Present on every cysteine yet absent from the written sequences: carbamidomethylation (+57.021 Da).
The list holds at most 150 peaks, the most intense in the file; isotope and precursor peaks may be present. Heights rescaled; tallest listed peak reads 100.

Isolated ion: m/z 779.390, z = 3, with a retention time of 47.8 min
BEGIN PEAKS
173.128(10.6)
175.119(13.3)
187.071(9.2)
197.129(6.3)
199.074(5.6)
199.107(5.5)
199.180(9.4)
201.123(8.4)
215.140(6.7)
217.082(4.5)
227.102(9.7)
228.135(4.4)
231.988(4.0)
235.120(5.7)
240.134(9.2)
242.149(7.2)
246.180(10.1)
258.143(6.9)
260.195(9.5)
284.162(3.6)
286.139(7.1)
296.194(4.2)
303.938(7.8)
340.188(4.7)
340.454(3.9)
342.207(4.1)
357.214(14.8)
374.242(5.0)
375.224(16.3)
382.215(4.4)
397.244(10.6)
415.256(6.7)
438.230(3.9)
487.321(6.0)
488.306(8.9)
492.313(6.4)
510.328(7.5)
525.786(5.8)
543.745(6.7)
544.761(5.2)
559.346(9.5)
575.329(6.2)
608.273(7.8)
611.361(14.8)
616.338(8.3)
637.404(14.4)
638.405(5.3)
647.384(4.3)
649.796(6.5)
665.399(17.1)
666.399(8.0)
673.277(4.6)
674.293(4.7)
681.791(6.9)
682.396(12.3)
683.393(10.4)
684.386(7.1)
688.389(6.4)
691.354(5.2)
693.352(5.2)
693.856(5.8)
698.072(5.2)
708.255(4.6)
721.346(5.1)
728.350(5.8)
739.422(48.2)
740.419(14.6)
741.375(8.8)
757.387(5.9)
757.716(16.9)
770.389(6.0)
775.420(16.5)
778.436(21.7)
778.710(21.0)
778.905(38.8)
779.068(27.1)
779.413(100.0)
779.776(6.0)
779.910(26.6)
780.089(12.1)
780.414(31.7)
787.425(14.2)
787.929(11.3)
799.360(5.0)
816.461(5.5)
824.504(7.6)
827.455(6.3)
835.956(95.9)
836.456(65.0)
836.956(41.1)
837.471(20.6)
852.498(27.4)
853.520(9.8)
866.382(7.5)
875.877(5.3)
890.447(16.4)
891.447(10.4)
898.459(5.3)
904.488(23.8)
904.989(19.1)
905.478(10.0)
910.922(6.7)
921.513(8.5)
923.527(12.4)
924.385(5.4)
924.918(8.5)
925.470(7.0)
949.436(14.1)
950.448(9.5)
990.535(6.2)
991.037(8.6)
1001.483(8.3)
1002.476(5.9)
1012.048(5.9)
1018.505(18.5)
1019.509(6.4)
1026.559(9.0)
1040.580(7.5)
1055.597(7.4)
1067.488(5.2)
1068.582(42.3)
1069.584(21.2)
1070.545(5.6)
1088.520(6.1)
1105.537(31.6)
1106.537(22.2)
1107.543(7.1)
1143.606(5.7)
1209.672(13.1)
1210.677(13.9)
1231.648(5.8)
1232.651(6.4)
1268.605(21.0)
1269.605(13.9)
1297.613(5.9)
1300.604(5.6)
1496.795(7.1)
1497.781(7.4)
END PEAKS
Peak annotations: 246.18 is y2, 375.22 is y3, 488.31 is y4, 559.35 is y5, 688.39 is y6, 775.42 is y7, 890.45 is y8, 1018.51 is y9, 1105.54 is y10, 1268.61 is y11, 611.36 is b6, 682.40 is b7, 739.42 is b8, 852.50 is b9, 1068.58 is b11, 1231.65 is b12, 357.21 is y3-H2O, 1001.48 is y9-NH3, 1088.52 is y10-NH3, 544.76 is y10-NH3 2+, 525.79 is b11-H2O 2+, 1040.58 is a11, 240.13 is int GLS-H2O, 242.15 is int AGL, 258.14 is int GLS, 740.42 is b8 isotope, 891.45 is y8 isotope, 1019.51 is y9 isotope, 1069.58 is b11 isotope, 1106.54 is y10 isotope, 1107.54 is y10 2nd isotope, 1232.65 is b12 isotope, 1269.61 is y11 isotope
Putative IDs:
1) VRAVNAAGLSEYSQDSEAIEVK (good, 90%)
Molecular formula: C99H162N28O37 | Calculated mass: 2335.1656 Da | Matched intensity: 28% | Cleavages seen: 14 of 21 | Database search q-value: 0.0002 | Species: Mus musculus | Residues whose order the peaks leave open: V1-A6, S10-E11, V21-K22

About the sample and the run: The sample analysed here came from Mus musculus. Protease used: trypsin. Fragmentation: HCD; instrument: Q Exactive HF.